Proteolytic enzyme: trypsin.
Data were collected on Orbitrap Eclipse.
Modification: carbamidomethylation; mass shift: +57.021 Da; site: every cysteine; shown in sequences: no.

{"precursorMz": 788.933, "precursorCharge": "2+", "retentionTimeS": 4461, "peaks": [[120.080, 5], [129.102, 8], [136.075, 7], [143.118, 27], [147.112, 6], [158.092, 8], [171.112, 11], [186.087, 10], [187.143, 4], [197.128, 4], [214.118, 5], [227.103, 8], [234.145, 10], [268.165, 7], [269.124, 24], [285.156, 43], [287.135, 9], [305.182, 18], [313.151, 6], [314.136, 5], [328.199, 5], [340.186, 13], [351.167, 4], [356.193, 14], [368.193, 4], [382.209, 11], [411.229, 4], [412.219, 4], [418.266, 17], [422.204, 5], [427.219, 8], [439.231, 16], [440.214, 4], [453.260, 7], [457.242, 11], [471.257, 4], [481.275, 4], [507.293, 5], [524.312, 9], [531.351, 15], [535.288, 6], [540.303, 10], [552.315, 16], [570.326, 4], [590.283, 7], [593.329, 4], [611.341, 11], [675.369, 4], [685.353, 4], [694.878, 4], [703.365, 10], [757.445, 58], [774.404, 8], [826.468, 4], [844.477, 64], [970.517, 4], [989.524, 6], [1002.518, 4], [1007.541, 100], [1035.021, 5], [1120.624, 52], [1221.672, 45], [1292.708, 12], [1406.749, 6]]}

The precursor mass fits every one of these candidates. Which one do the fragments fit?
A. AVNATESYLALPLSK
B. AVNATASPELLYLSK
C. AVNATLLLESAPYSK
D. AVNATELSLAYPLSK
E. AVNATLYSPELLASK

Answer: E (AVNATLYSPELLASK).

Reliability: confident, 99%
Fragment annotation: y1-H2O at 129.10 | Y immonium at 136.08 | a2 at 143.12 | y1 at 147.11 | internal NA-CO at 158.09 | b2 at 171.11 | internal NA at 186.09 | internal VN at 214.12 | internal PE at 227.10 | y2 at 234.15 | internal NAT-H2O at 269.12 | b3 at 285.16 | internal NAT at 287.14 | y3 at 305.18 | internal SPE at 314.14 | a4 at 328.20 | internal PEL at 340.19 | b4 at 356.19 | y4 at 418.27 | internal SPEL at 427.22 | b5-H2O at 439.23 | b5-NH3 at 440.21 | b5 at 457.24 | y5 at 531.35 | b6-H2O at 552.32 | b6 at 570.33 | y11²⁺ at 611.34 | y13-H2O²⁺ at 694.88 | y7 at 757.45 | y8-H2O at 826.47 | y8 at 844.48 | y9-H2O at 989.52 | y9 at 1007.54 | y10 at 1120.62 | y11 at 1221.67 | y12 at 1292.71 | y13 at 1406.75